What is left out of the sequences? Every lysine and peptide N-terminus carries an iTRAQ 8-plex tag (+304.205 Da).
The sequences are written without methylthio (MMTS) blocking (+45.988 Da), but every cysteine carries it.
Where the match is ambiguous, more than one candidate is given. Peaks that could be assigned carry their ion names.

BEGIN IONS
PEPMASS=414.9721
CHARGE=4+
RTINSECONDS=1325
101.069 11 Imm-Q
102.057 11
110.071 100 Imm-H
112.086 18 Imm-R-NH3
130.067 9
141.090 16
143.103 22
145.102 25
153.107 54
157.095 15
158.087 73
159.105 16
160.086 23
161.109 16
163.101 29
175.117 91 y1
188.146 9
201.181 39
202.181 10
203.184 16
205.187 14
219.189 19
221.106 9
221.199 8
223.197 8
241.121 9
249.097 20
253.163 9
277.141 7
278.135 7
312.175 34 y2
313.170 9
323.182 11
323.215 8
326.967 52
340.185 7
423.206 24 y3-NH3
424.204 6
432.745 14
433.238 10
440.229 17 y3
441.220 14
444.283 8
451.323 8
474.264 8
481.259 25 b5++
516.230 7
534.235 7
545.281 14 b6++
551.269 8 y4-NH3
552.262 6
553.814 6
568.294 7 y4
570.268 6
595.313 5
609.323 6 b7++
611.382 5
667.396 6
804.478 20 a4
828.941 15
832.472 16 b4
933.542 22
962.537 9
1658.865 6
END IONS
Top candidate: LREEEQQQHR
Conf.: very strong
Modifications: only the fixed ones
Calculated monoisotopic mass: 1655.8646 Da
Precursor error: -3.2 ppm
Matched intensity: 34%
Organism: Homo sapiens

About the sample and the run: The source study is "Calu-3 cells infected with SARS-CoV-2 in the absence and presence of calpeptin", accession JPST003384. Taxonomy: Homo sapiens. Conditions of this sample: strain: Calu-3; material: cells. For digestion, trypsin was used. The mass spectrometer used for acquisition was TripleTOF 5600.